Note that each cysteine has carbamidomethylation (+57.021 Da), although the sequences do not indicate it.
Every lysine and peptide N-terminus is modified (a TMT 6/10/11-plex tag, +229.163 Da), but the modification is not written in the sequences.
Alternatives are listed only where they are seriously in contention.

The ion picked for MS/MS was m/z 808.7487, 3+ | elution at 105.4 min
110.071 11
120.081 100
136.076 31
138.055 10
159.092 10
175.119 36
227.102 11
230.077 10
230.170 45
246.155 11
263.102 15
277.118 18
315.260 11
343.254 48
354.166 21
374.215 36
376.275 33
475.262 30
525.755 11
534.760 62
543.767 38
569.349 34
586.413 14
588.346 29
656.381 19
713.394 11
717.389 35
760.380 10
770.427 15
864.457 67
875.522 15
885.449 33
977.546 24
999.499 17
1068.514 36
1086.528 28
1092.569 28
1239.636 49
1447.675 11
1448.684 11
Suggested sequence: LPESGGDNSVFDIFELTGAAR
Certainty: high, 99%
Modifications: only the fixed ones
Elemental formula: C104[13C]4H167N26[15N]O36
Precursor error: +2.9 ppm
Bond coverage: 17 of 20
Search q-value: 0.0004
Measured neutral mass: 2423.224 Da
Residues the ladder does not order: P2-E3, G18-A19
Fragment matches: Imm-F = 120.081, y(1) = 175.119, internal-PE = 227.102, internal-DN = 230.077, tag ion = 230.170, y(2) = 246.155, internal-FD = 263.102, internal-FE = 277.118, a(1) = 315.260, b(1) = 343.254, y(4) = 374.215, y(5) = 475.262, b(3) = 569.349, y(6) = 588.346, b(4) = 656.381, y(7) = 717.389, b(6) = 770.427, y(8) = 864.457, b(7) = 885.449, y(9) = 977.546, b(8) = 999.499, b(9)-H2O = 1068.514, b(9) = 1086.528, y(10) = 1092.569, y(11) = 1239.636

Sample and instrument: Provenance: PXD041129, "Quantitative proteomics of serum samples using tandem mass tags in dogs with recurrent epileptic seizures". Origin (species): Canis lupus. Conditions of this sample: material: serum. Cleaved with trypsin. Note that the instrument was Q Exactive.